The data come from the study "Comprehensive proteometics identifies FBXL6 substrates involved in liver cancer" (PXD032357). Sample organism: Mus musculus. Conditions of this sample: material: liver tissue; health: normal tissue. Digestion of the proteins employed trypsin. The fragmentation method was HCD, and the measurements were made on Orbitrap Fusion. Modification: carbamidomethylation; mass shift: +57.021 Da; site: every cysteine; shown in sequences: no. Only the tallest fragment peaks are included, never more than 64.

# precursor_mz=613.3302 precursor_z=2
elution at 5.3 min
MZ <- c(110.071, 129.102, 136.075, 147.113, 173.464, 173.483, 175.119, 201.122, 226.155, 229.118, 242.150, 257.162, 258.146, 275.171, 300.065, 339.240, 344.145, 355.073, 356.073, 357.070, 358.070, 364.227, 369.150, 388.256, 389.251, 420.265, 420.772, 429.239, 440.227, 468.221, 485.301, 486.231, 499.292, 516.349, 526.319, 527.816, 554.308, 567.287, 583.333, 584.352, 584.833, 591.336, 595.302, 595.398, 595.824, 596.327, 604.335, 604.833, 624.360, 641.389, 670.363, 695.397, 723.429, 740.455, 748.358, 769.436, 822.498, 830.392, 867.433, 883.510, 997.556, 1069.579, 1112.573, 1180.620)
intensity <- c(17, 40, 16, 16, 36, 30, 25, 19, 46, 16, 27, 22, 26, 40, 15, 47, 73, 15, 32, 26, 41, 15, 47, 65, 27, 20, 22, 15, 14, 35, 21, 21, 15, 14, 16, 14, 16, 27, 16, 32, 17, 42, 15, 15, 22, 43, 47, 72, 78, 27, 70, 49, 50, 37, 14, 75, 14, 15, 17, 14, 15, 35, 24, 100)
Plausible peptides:
#1 IDDIVSGHK(gg)K | very high, 99%
Mods: a diglycine remnant of ubiquitin on K9
Chemical formula: C52H88N16O18
Backbone bonds with an ion: 9 of 9
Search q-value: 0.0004
Protein's organism: Mus musculus
Annotation:
147.113	y1
389.251	y2
526.319	y3
583.333	y4
670.363	y5
769.436	y6
997.556	y8
1112.573	y9
229.118	b2
344.145	b3
129.102	y1-H2O
201.122	a2
604.335	precursor-H2O(2+)
110.071	imm H